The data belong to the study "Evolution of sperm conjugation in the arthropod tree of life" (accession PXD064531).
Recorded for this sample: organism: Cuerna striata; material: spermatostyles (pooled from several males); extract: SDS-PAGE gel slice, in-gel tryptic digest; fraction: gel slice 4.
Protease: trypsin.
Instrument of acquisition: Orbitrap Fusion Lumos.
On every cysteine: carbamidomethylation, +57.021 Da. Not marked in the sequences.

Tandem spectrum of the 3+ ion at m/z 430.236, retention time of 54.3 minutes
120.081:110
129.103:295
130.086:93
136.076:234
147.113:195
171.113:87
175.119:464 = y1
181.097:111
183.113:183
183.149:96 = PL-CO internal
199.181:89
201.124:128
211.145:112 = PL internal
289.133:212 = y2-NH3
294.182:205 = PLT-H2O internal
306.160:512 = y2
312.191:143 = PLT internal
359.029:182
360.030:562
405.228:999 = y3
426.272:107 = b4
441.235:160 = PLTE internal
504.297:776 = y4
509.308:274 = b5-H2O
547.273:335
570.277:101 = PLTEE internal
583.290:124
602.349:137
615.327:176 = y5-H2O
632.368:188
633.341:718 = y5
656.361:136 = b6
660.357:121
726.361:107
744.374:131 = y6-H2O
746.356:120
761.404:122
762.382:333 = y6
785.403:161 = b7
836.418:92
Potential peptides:
1. KSPLTEEVVMR (99%)
Mods: none | Calculated monoisotopic mass: 1287.6857 Da | Intensity explained: 62% | Bonds covered: 7 of 10 | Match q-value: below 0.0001 | Source protein: NADP-dependent oxidoreductase domain-containing protein (g.31496, A0A1B6EUT8) | Location: 205-215